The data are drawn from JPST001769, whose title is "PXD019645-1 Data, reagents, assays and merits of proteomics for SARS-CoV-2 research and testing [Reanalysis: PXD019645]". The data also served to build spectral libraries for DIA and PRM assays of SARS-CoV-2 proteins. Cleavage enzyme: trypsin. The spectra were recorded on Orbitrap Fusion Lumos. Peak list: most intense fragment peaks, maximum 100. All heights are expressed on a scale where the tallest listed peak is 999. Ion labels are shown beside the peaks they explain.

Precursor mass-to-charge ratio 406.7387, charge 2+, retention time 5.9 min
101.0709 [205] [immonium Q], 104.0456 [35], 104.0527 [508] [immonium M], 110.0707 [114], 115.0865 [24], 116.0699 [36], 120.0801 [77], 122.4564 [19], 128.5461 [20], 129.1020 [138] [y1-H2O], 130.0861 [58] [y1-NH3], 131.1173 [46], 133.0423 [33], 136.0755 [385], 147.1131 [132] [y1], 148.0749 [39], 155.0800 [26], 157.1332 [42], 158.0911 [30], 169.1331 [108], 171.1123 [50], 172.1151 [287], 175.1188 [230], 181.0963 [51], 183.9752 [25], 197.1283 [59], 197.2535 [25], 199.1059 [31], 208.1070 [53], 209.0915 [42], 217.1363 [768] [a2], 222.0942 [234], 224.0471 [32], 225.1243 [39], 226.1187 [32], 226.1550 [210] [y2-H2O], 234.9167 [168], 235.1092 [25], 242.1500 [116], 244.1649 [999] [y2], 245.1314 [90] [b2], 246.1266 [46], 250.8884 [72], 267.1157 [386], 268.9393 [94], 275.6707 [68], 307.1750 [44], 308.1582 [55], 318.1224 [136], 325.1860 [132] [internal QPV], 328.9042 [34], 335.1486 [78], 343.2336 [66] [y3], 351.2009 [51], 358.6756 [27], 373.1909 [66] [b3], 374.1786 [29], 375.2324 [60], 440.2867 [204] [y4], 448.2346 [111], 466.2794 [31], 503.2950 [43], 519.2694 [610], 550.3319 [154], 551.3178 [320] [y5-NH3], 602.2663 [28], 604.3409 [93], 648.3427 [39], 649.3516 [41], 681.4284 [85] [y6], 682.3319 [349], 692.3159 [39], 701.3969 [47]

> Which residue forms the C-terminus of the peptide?
Lysine (K).

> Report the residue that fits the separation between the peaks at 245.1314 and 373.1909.
Observed difference: 128.0595. Matching residue: glutamine (Q). Residue mass: 128.0586.

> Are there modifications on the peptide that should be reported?
No, none.

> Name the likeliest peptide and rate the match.
MLQPVPK
Match probability: 0.99
Other candidates: -

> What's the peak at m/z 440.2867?
m/z 440.2867 represents y4, namely the last 4 residues (PVPK), charge 1+.

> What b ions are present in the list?
b2 and b3.